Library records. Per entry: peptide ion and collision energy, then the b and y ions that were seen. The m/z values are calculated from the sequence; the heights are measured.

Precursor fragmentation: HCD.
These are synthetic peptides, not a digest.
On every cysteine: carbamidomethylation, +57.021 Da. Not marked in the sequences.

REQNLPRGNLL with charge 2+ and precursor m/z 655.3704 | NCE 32
<pre>
[132.102, 8] <y1>
[245.186, 11] <y2>
[286.151, 18] <b2>
[414.210, 9] <b3>
[447.749, 50] <b7 2+>
[476.260, 11] <b8 2+>
[528.253, 20] <b4>
[533.281, 25] <b9 2+>
[589.823, 29] <b10 2+>
[641.337, 100] <b5>
[669.404, 44] <y6>
[738.389, 8] <b6>
[782.488, 20] <y7>
[896.531, 18] <y8>
[1024.590, 24] <y9>
[1153.632, 37] <y10>
</pre>

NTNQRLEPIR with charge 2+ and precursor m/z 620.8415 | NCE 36
<pre>
[175.119, 100] <y1>
[216.098, 22] <b2>
[385.256, 69] <y3>
[514.298, 15] <y4>
[614.300, 7] <b5>
[627.382, 23] <y5>
[856.427, 65] <b7>
[1066.564, 22] <b9>
</pre>

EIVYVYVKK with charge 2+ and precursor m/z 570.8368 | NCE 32
<pre>
[147.113, 12] <y1>
[243.134, 63] <b2>
[275.208, 37] <y2>
[318.708, 1] <y5 2+>
[342.202, 12] <b3>
[374.276, 20] <y3>
[400.239, 12] <y6 2+>
[449.773, 15] <y7 2+>
[505.266, 3] <b4>
[506.315, 2] <y8 2+>
[537.340, 56] <y4>
[604.334, 2] <b5>
[636.408, 58] <y5>
[767.397, 1] <b6>
[799.471, 100] <y6>
[898.540, 78] <y7>
[994.561, 1] <b8>
[1011.624, 1] <y8>
</pre>

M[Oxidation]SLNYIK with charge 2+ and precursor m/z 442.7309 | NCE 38
<pre>
[147.113, 100] <y1>
[235.075, 20] <b2>
[260.197, 60] <y2>
[269.155, 1] <y4 2+>
[325.697, 1] <y5 2+>
[348.159, 12] <b3>
[423.260, 37] <y3>
[462.202, 8] <b4>
[537.303, 59] <y4>
[625.265, 4] <b5>
[650.387, 16] <y5>
[737.419, 11] <y6>
</pre>

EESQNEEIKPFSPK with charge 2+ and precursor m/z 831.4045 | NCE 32
<pre>
[147.113, 10] <y1>
[244.166, 55] <y2>
[259.092, 15] <b2>
[331.198, 29] <y3>
[346.124, 4] <b3>
[474.183, 2] <b4>
[478.266, 5] <y4>
[575.319, 100] <y5>
[588.226, 6] <b5>
[594.817, 7] <y10 2+>
[658.846, 4] <y11 2+>
[702.362, 22] <y12 2+>
[703.414, 36] <y6>
[717.269, 4] <b6>
[766.883, 3] <y13 2+>
[816.498, 20] <y7>
[846.311, 5] <b7>
[945.540, 25] <y8>
[959.395, 3] <b8>
[1074.583, 20] <y9>
[1087.490, 2] <b9>
[1184.543, 1] <b10>
[1188.626, 32] <y10>
[1403.717, 6] <y12>
[1418.643, 2] <b12>
</pre>

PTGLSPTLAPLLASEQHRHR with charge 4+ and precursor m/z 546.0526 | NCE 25
<pre>
[175.119, 1] <y1>
[199.108, 1] <b2>
[256.129, 1] <b3>
[312.178, 1] <y2>
[367.202, 1] <y5 2+>
[369.213, 1] <b4>
[378.536, 1] <y9 3+>
[416.230, 1] <y10 3+>
[431.723, 1] <y6 2+>
[448.581, 55] <y11 3+>
[456.245, 4] <b5>
[472.260, 8] <y12 3+>
[475.239, 3] <y7 2+>
[509.955, 1] <y13 3+>
[510.758, 10] <y8 2+>
[553.298, 1] <b6>
[567.300, 15] <y9 2+>
[575.988, 2] <y15 3+>
[604.999, 1] <y16 3+>
[605.338, 1] <y4>
[623.842, 8] <y10 2+>
[654.346, 12] <b7>
[669.697, 1] <b19 3+>
[672.368, 100] <y11 2+>
[707.887, 13] <y12 2+>
[733.396, 1] <y5>
[764.429, 5] <y13 2+>
[767.430, 9] <b8>
[814.953, 1] <y14 2+>
[838.467, 7] <b9>
[863.479, 1] <y15 2+>
[1048.604, 1] <b11>
</pre>

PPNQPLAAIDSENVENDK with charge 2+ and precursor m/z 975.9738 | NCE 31
<pre>
[147.113, 28] <y1>
[195.113, 3] <b2>
[262.140, 43] <y2>
[309.156, 34] <b3>
[376.183, 69] <y3>
[437.214, 100] <b4>
[505.225, 63] <y4>
[534.267, 9] <b5>
[604.294, 20] <y5>
[647.351, 30] <b6>
[718.388, 39] <b7>
[757.870, 3] <y14 2+>
[789.425, 46] <b8>
[847.379, 7] <y7>
[902.509, 37] <b9>
[927.447, 9] <y17 2+>
[934.411, 40] <y8>
[1017.536, 47] <b10>
[1049.438, 27] <y9>
[1162.522, 16] <y10>
[1233.559, 35] <y11>
[1304.596, 14] <y12>
[1347.654, 18] <b13>
[1417.681, 6] <y13>
[1446.722, 11] <b14>
[1514.733, 36] <y14>
[1575.765, 6] <b15>
</pre>